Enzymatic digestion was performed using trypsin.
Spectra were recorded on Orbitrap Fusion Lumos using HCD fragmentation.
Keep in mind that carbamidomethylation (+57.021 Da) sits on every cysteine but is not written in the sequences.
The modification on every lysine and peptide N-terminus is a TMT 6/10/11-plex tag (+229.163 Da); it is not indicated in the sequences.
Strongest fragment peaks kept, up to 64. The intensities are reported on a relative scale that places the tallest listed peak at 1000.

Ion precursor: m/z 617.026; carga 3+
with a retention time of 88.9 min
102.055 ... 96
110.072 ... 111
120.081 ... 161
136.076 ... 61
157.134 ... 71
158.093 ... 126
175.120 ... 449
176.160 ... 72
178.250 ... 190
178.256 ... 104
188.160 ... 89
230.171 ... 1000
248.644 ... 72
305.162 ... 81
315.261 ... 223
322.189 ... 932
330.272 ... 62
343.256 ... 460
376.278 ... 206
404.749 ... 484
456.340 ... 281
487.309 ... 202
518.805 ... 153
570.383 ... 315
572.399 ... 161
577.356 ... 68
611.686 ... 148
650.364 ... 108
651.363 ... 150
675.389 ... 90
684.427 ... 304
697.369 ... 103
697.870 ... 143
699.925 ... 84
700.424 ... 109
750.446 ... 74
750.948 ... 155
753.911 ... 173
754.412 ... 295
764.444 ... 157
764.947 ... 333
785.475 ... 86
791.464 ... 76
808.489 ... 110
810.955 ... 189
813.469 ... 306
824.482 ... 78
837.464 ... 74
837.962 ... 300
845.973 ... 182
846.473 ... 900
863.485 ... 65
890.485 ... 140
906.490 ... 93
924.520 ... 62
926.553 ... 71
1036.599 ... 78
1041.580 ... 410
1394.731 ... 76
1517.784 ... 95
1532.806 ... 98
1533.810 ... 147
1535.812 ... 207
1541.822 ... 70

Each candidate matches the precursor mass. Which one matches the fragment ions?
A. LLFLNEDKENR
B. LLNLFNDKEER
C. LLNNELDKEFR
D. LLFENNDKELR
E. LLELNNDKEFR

C = LLNNELDKEFR.

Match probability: 0.99
Assigned peaks:
102.055: imm E
120.081: imm F
158.093: y1-NH3
175.120: y1
230.171: intact tag
305.162: y2-NH3
315.261: a1
322.189: y2
343.256: b1
404.749: y4²⁺
456.340: b2
487.309: internal-KE
518.805: y6²⁺
570.383: b3
684.427: b4
697.369: y9²⁺
697.870: y9²⁺+i
699.925: b8²⁺
700.424: b8²⁺+i
753.911: y10²⁺
754.412: y10²⁺+i
764.444: b9²⁺
785.475: a5
791.464: y4-NH3
808.489: y4
813.469: b5
906.490: y5-NH3
926.553: b6
1036.599: y6
1041.580: b7